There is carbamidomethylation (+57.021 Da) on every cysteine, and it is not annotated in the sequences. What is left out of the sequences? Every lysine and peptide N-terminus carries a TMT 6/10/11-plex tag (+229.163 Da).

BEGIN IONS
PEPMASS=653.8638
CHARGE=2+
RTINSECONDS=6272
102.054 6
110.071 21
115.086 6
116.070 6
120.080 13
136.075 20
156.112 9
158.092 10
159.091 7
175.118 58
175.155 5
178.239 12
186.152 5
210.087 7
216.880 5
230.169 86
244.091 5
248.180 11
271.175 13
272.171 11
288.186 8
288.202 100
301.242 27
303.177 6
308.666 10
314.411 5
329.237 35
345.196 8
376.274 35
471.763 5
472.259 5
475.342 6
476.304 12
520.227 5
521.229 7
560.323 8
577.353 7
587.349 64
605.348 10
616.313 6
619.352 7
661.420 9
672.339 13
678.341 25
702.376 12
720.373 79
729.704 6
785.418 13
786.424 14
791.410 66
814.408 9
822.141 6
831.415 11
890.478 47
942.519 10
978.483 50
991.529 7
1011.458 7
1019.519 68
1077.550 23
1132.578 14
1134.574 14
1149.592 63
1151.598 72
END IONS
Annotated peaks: 175.118: y1 +R; 288.202: y2 +I; 587.349: y5 +AVE; 702.376: y6 +D; 831.415: y7 +E; 978.483: y8 +F; 329.237: b1 +V; 476.304: b2 +F; 605.348: b3 +E; 720.373: b4 +D; 791.410: b5 +A; 890.478: b6 +V; 1019.519: b7 +E; 158.092: y1-NH3; 271.175: y2-NH3; 301.242: a1; 577.353: a3; 991.529: a7; 102.054: immonium E; 120.080: immonium F; 230.169: whole tag
Proposed sequence: VFEDAVEIR (0.99)
Mods: only the fixed ones | Chemical formula: C56[13C]4H96N13[15N]O18 | Calculated monoisotopic mass: 1305.7132 Da | Precursor mass error: -0.1 ppm | Share of listed intensity explained: 59% | Protein match: Nucleolin (NCL, A0ABI7ZIZ4) | Species: Felis catus | Cleavage: one end was not made by the enzyme | Order taken from the database: none

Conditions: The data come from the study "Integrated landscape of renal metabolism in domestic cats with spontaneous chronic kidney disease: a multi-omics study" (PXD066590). organism=Felis catus. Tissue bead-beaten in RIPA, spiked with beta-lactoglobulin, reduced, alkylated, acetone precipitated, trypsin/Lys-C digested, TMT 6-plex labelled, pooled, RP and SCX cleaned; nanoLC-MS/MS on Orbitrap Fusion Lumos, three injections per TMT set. Sample conditions: material: kidney cortex. Digest: trypsin. Note that the instrument was Orbitrap Fusion Lumos.